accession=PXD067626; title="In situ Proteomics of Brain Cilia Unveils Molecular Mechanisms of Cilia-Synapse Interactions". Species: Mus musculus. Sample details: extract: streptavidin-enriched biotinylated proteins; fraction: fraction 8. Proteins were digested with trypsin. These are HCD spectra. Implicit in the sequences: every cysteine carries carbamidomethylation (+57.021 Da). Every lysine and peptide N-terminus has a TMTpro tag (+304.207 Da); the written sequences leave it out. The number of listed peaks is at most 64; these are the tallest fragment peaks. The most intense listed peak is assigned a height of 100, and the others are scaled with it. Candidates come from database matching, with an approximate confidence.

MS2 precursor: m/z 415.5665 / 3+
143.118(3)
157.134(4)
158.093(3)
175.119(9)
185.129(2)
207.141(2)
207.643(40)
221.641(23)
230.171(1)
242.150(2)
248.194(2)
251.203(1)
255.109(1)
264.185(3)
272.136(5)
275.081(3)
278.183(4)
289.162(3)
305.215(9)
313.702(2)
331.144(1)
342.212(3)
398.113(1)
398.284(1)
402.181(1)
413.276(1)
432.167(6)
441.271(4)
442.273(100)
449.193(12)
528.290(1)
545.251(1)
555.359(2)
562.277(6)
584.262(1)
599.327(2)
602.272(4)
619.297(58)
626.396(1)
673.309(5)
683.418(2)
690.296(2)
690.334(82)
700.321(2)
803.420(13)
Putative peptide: HIAGLCNR - firm, 99%
PTMs: only the fixed ones; Calculated mass: 1243.6780 Da; Precursor error: -0.3 ppm; Cleavages seen: 7 of 7; Taxon: Mus musculus; Measured neutral mass: 1243.678 Da
Peak annotations:
y1 175.119
y2 289.162
y3 449.193
y4 562.277
y5 619.297
y6 690.334
y7 803.420
b1 442.273
b1++ 221.641
b2 555.359
b2++ 278.183
b3 626.396
b3++ 313.702
b4 683.418
b4++ 342.212
y1-NH3 158.093
y2-NH3 272.136
y3-NH3 432.167
y4-NH3 545.251
y5-NH3 602.272
y6-NH3 673.309
internal-IA-CO 157.134
internal-IA 185.129
internal-IAG 242.150
internal-CN 275.081
internal-GLC 331.144
internal-AGLC 402.181
whole tag 305.215